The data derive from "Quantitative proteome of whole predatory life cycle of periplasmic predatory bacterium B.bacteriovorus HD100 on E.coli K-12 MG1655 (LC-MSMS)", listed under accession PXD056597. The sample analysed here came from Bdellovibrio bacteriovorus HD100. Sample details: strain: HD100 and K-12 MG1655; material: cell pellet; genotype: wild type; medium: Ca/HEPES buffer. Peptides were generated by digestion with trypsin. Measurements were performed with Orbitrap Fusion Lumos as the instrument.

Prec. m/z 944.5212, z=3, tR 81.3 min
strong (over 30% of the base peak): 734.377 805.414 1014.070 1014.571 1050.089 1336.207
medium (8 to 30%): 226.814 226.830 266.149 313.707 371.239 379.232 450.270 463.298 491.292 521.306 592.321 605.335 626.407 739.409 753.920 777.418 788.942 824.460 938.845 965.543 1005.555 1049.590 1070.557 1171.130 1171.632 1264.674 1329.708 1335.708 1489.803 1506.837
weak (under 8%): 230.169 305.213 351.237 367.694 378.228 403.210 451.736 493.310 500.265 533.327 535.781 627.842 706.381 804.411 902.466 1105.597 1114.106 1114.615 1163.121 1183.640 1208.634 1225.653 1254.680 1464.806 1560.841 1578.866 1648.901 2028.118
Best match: [TMTpro]-WNEAPPALAAPALNLNEEVRPVR
Certainty: 0.99
Modified residues: a TMTpro tag on the N-terminus; Calculated monoisotopic mass: 2830.5415 Da; Explained intensity: 75%; Cleavages seen: 13 of 22; Source protein: Putative type 4 fimbrial biogenesis protein PilM (pilM, Q6MMP1); Position in protein: 267-289; Species: Bdellovibrio bacteriovorus; Observed mass: 2830.542 Da
Identified fragments:
* 371.239 = y3
* 626.407 = y5
* 313.707 = y5²⁺
* 378.228 = y6²⁺
* 1225.653 = y10
* 1506.837 = y13
* 753.920 = y13²⁺
* 1648.901 = y15
* 965.543 = y18²⁺
* 1014.070 = y19²⁺
* 1049.590 = y20²⁺
* 1114.106 = y21²⁺
* 1171.130 = y22²⁺
* 491.292 = b1
* 605.335 = b2
* 734.377 = b3
* 805.414 = b4
* 902.466 = b5
* 1070.557 = b7
* 1183.640 = b8
* 1254.680 = b9
* 1208.634 = y10-NH3
* 1489.803 = y13-NH3
* 1560.841 = y14-NH3
* 1005.555 = y19-NH3²⁺
* 1105.597 = y21-NH3²⁺
* 463.298 = a1
* 706.381 = a3
* 777.418 = a4
* 938.845 = p-NH3³⁺
* 266.149 = int(APP)
* 379.232 = int(PPAL)
* 450.270 = int(PPALA)
* 521.306 = int(PPALAA)
* 305.213 = tag ion
* 1014.571 = y19²⁺ isotope
* 1050.089 = y20²⁺ isotope
* 1114.615 = y21²⁺ isotope
* 1171.632 = y22²⁺ isotope